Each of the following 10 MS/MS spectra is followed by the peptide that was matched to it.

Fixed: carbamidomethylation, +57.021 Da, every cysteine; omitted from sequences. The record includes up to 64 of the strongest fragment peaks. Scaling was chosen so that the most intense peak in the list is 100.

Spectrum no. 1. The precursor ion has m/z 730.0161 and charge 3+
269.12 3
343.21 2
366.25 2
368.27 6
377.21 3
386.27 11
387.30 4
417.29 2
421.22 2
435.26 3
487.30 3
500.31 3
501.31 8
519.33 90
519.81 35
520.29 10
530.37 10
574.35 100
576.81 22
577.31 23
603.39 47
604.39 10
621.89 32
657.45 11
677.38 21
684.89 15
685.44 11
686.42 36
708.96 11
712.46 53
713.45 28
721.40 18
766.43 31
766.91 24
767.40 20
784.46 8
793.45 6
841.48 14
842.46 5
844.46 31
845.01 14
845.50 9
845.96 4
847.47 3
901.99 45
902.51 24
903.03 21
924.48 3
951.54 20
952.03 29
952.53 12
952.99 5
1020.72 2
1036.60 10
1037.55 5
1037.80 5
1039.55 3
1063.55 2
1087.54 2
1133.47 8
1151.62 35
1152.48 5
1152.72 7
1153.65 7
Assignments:
* 377.21 = y3 +AMR
* 603.39 = y5 +PE
* 841.48 = y7 +TH
* 684.89 = y12 2+
* 766.43 = y13 2+ +Y
* 844.46 = y15 2+ +GV
* 901.99 = y16 2+ +D
* 951.54 = y17 2+ +V
* 386.27 = b4
* 501.31 = b5 +D
* 657.45 = b7 +GV
* 1036.60 = b10 +YTD
* 1151.62 = b11 +D
* 793.45 = b15 2+
* 368.27 = b4-H2O
* 784.46 = b15-H2O 2+
* 530.37 = a6
* 387.30 = b4 isotope
* 604.39 = y5 isotope
* 842.46 = y7 isotope
Best candidate: GTKVDGVYTDDPVTHPEAMR, probability 99%
Modifications: none
Formula: C93H146N26O33S
Bond coverage: 10 of 19
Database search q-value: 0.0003
Source protein: Uridylate kinase (pyrH, A0A1E7Z0Q3)
Species: Acidithiobacillus caldus

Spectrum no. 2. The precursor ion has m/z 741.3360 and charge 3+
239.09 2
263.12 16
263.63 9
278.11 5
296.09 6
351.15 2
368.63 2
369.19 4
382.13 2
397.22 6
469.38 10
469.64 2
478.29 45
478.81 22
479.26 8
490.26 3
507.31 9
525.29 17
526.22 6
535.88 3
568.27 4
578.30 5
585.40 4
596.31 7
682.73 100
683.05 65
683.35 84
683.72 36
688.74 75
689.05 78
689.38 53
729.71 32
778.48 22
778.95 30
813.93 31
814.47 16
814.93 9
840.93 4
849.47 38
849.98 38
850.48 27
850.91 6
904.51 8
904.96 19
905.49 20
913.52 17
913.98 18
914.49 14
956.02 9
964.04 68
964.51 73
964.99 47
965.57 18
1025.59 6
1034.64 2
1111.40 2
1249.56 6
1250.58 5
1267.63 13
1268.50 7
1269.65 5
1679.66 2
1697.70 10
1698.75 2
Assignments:
* 369.19 = y3 +HGR
* 478.29 = y8 2+
* 535.88 = y9 2+ +D
* 778.48 = y13 2+
* 813.93 = y14 2+ +A
* 913.52 = y16 2+ +QA
* 964.04 = y17 2+ +T
* 689.05 = y18 3+ +H
* 296.09 = b3 +TGH
* 397.22 = b4 +T
* 596.31 = b6 +QA
* 1267.63 = b12
* 683.35 = b19 3+
* 351.15 = y3-H2O
* 904.51 = y16-H2O 2+
* 278.11 = b3-H2O
* 578.30 = b6-H2O
* 1249.56 = b12-H2O
* 263.12 = b5 2+ or y4 2+
* 507.31 = y4-H2O or b5-H2O
* 525.29 = y4 or b5
* 849.47 = y15 2+ or b16 2+
* 1697.70 = b16 or y15
* 1250.58 = b12-H2O isotope
* 1268.50 = b12 isotope
Best candidate: TGHTQAAGHCMDTTIDRHGR, probability 90%
Modifications: only the fixed ones
Formula: C87H140N34O31S2
Bond coverage: 9 of 19
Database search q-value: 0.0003
Source protein: serine-type D-Ala-D-Ala carboxypeptidase (BAE27_11605, A0A1E7YKR7)
Species: Acidithiobacillus caldus

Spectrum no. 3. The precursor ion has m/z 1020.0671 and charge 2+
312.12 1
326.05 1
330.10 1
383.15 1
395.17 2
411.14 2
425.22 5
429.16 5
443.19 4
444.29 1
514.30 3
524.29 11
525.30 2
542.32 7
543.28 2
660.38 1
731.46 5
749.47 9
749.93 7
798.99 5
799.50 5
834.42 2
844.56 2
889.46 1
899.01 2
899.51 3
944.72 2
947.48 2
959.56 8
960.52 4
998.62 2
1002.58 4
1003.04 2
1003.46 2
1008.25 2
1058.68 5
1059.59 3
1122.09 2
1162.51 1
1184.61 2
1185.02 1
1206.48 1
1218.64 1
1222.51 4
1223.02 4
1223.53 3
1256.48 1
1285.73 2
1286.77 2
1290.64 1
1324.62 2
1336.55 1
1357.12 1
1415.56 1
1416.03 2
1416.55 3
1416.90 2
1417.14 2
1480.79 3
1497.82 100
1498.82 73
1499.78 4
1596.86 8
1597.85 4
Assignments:
* 660.38 = y6
* 731.46 = y7 +A
* 844.56 = y8 +I
* 959.56 = y9 +D
* 1058.68 = y10 +V
* 1285.73 = y12 +NL
* 1497.82 = y14 +PD
* 749.47 = y14 2+
* 1596.86 = y15 +V
* 798.99 = y15 2+
* 899.01 = y17 2+ +TV
* 443.19 = b4
* 425.22 = b4-H2O
* 524.29 = b5-H2O
* 514.30 = a5
* 960.52 = y9 isotope
* 1059.59 = y10 isotope
* 1498.82 = y14 isotope
* 1597.85 = y15 isotope
Best candidate: IETVVPDNLVDIATDALIK, probability 99%
Modifications: none
Formula: C91H155N21O31
Bond coverage: 9 of 18
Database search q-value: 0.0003
Source protein: Transcriptional regulator (BAE27_08970, A0A1E7YMD5)
Species: Acidithiobacillus caldus

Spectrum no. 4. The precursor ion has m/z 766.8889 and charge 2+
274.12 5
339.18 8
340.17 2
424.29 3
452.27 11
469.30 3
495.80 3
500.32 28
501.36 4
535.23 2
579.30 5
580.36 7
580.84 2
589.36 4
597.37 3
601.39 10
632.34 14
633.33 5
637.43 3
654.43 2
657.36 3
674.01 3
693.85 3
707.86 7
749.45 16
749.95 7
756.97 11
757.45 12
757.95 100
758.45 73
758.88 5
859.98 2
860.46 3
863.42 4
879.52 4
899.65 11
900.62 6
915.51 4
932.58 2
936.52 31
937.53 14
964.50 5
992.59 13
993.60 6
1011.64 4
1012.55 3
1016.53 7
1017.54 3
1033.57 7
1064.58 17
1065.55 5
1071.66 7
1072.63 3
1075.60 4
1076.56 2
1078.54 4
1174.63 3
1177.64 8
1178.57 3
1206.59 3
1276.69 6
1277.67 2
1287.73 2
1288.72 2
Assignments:
* 274.12 = y2 +VR
* 500.32 = y4 +PE
* 601.39 = y5 +T
* 879.52 = y7 +DY
* 936.52 = y8 +G
* 1064.58 = y9 +Q
* 1177.64 = y10 +L
* 589.36 = y10 2+
* 1276.69 = y11 +V
* 469.30 = b4
* 597.37 = b5 +Q
* 654.43 = b6 +G
* 932.58 = b8 +DY
* 1033.57 = b9 +T
* 339.18 = b3-NH3
* 452.27 = b4-NH3
* 579.30 = b5-H2O
* 580.36 = b5-NH3
* 637.43 = b6-NH3
* 915.51 = b8-NH3
* 1016.53 = b9-NH3
* 757.95 = prec-H2O 2+
* 501.36 = y4 isotope
* 937.53 = y8 isotope
* 1017.54 = b9-NH3 isotope
* 1065.55 = y9 isotope
* 1178.57 = y10 isotope
* 1277.67 = y11 isotope
Best candidate: QQVLQGDYTPEVR, probability 99%
Modifications: none
Formula: C66H105N19O23
Bond coverage: 8 of 12
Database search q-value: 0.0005
Source protein: Uncharacterized protein (BAE27_05795, A0A1E7YNH0)
Species: Acidithiobacillus caldus

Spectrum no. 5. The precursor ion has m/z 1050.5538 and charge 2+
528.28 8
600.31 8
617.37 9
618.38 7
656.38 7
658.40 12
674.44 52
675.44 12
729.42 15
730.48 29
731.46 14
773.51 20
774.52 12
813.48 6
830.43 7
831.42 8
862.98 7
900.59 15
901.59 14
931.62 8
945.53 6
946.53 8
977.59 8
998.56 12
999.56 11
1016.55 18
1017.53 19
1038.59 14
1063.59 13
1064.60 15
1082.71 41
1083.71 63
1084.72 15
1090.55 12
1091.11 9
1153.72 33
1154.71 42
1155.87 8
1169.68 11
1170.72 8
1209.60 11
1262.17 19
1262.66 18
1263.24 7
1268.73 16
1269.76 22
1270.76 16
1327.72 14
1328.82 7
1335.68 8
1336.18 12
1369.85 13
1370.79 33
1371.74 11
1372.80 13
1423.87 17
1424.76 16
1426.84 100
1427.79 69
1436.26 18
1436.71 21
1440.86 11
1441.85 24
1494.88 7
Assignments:
* 674.44 = y6
* 773.51 = y7 +V
* 931.62 = y9 +SA
* 1372.80 = y12 +RVW
* 830.43 = y15 2+ +TAD
* 945.53 = y17 2+ +VM
* 1169.68 = b10
* 1327.72 = b12 +SA
* 1426.84 = b13 +V
* 977.59 = b18 2+
* 656.38 = y6-H2O
* 675.44 = y6 isotope
* 774.52 = y7 isotope
* 1170.72 = b10 isotope
* 1328.82 = b12 isotope
* 1427.79 = b13 isotope
Best candidate: LPVMTADRVWSAVPGMEIK, probability 90%
Modifications: none
Formula: C94H154N24O26S2
Bond coverage: 7 of 18
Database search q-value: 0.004

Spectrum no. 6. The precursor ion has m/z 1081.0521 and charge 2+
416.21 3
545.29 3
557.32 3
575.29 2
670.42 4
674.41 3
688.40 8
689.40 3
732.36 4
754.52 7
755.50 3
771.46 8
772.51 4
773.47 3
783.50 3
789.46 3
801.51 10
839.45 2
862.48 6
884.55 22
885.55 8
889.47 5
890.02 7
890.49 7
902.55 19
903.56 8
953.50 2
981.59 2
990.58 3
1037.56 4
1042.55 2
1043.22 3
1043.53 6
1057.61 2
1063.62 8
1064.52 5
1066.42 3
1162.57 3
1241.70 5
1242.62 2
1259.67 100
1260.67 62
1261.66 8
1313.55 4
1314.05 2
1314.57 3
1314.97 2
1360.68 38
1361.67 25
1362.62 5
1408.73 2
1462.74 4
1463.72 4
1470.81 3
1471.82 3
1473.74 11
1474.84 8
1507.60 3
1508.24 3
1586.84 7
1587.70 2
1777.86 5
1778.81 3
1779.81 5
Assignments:
* 545.29 = y5
* 674.41 = y6 +E
* 862.48 = y8 +GM
* 990.58 = y9 +Q
* 1162.57 = y11 +AT
* 1259.67 = y12 +P
* 1360.68 = y13 +T
* 1473.74 = y14 +L
* 1586.84 = y15 +L
* 575.29 = b6
* 688.40 = b7 +L
* 801.51 = b8 +L
* 902.55 = b9 +T
* 1241.70 = y12-H2O
* 557.32 = b6-H2O
* 670.42 = b7-H2O
* 783.50 = b8-H2O
* 884.55 = b9-H2O
* 981.59 = b10-H2O
* 1470.81 = b15-NH3
* 689.40 = b7 isotope
* 885.55 = b9-H2O isotope
* 903.56 = b9 isotope
* 1260.67 = y12 isotope
* 1361.67 = y13 isotope
* 1471.82 = b15-NH3 isotope
* 1474.84 = y14 isotope
* 1587.70 = y15 isotope
Best candidate: AFGADILLTPATQGMEGAIER, probability 90%
Modifications: none
Formula: C94H153N25O31S
Bond coverage: 9 of 20
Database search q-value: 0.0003

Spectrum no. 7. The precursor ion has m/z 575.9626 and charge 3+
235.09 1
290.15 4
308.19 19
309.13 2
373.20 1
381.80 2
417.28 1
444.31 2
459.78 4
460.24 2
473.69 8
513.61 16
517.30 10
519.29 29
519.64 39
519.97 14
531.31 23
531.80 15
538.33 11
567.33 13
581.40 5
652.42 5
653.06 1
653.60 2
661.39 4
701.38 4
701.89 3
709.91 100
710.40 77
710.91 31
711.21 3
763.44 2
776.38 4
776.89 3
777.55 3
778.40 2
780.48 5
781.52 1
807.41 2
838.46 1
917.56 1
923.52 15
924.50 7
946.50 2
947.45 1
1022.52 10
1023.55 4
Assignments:
* 444.31 = y4
* 581.40 = y5 +H
* 652.42 = y6 +A
* 780.48 = y7 +Q
* 917.56 = y8 +H
* 661.39 = y11 2+ +MSW
* 709.91 = y12 2+ +P
* 519.64 = y13 3+ +H
* 308.19 = b3 +IGH
* 946.50 = b8
* 776.38 = b14 2+
* 290.15 = b3-H2O
* 513.61 = y13-H2O 3+ or y13-NH3 3+
* 781.52 = y7 isotope
* 947.45 = b8 isotope
Best candidate: IGHPMSWHQAHAVVR, probability 99%
Modifications: none
Formula: C77H116N26O18S
Bond coverage: 9 of 14
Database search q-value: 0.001

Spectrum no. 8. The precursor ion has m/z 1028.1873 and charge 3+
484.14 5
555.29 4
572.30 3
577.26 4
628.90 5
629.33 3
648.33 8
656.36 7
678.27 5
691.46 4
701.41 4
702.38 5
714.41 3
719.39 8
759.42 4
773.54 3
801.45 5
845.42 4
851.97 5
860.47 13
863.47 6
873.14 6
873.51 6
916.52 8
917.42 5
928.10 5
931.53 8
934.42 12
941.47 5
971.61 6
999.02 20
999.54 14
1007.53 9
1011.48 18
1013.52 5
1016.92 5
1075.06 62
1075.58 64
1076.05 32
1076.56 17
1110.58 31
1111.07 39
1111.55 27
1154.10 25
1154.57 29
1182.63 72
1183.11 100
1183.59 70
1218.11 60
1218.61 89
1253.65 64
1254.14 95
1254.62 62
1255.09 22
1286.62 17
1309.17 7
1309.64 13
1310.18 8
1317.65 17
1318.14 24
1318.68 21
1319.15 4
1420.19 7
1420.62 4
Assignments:
* 971.61 = y9
* 628.90 = y11 2+ +RE
* 851.97 = y15 2+
* 1075.06 = y19 2+
* 1111.07 = y20 2+ +A
* 1154.57 = y21 2+ +S
* 1182.63 = y22 2+ +G
* 1218.61 = y23 2+ +A
* 1254.14 = y24 2+ +A
* 1318.14 = y25 2+ +Q
* 577.26 = b5
* 648.33 = b6 +A
* 863.47 = b9 +AGS
* 934.42 = b10 +A
* 1309.64 = b13 +PFM
* 701.41 = b7-H2O
* 702.38 = b7-NH3
* 845.42 = b9-H2O
* 916.52 = b10-H2O
* 1013.52 = b11-H2O
* 1420.62 = b15-NH3
Best candidate: MLGFQAAGSAPFMAGEFIREPETIATAIR, probability 90%
Modifications: none
Formula: C138H216N36O40S2
Bond coverage: 11 of 28
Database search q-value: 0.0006

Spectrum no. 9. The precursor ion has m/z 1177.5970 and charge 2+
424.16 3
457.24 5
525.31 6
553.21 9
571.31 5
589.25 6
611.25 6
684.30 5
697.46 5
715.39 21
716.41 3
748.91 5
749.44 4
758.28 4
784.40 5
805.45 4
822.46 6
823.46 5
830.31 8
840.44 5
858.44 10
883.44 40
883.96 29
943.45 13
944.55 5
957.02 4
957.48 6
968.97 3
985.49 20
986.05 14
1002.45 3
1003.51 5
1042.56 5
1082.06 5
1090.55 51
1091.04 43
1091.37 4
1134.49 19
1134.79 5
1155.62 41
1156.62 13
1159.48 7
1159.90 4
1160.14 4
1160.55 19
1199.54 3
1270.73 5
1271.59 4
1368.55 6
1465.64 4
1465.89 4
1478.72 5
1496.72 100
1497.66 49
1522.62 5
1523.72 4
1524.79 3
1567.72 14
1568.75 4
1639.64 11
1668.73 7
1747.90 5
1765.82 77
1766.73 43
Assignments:
* 457.24 = y4
* 715.39 = y6 +EE
* 830.31 = y7 +D
* 943.45 = y8 +I
* 1042.56 = y9 +V
* 1155.62 = y10 +L
* 1270.73 = y11 +D
* 1496.72 = y13 +PE
* 748.91 = y13 2+
* 1567.72 = y14 +A
* 784.40 = y14 2+
* 1668.73 = y15 +T
* 1765.82 = y16 +P
* 883.44 = y16 2+
* 957.02 = y17 2+ +F
* 985.49 = y18 2+ +G
* 1090.55 = y20 2+ +PL
* 1134.49 = y21 2+ +S
* 589.25 = b6
* 858.44 = b9 +PTA
* 1199.54 = b12 +PED
* 1524.79 = b15 +LVI
* 1639.64 = b16 +D
* 1478.72 = y13-H2O
* 1747.90 = y16-H2O
* 424.16 = b5-H2O
* 571.31 = b6-H2O
* 840.44 = b9-H2O
* 716.41 = y6 isotope
* 944.55 = y8 isotope
* 1156.62 = y10 isotope
* 1271.59 = y11 isotope
* 1497.66 = y13 isotope
* 1568.75 = y14 isotope
* 1766.73 = y16 isotope
Best candidate: SSPLGFPTAPEDLVIDEEGRPK, probability 99%
Modifications: none
Formula: C104H164N26O36
Bond coverage: 15 of 21
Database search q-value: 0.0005

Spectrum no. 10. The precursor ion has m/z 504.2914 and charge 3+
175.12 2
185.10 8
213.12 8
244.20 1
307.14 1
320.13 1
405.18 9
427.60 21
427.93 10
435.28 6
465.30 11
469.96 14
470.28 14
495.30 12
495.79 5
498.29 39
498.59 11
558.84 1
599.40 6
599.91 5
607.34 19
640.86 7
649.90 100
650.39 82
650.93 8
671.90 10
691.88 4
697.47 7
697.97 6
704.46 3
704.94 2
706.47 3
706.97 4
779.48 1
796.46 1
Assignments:
* 244.20 = y2 +PK
* 435.28 = y8 2+
* 599.40 = y12 2+
* 649.90 = y13 2+ +T
* 706.47 = y14 2+ +L
* 213.12 = b2 +VL
* 640.86 = y13-H2O 2+
* 697.47 = y14-H2O 2+
* 405.18 = b9-H2O 2+
* 185.10 = a2
* 498.29 = prec-H2O 3+
Best candidate: VLTGGVDANALQKPK, probability 99%
Modifications: none
Formula: C66H115N19O21
Bond coverage: 5 of 14
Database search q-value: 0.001
Source protein: Transcription termination factor Rho (rho, A0A1E7YK92)
Species: Acidithiobacillus caldus

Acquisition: The biological source of the sample is Acidithiobacillus caldus. Cells pelleted, proteins acetone-precipitated, urea/thiourea dissolved, reduced, alkylated, digested with LysC and trypsin, STAGE-tip cleanup; nanoUPLC HSS T3 C18, 180 min gradient, LTQ Orbitrap Elite positive mode, CID ion-trap MS/MS. The protease used was trypsin. The experiment used LTQ Orbitrap Elite as its mass spectrometer. Low-resolution MS/MS; allow 0.5 m/z on fragment masses.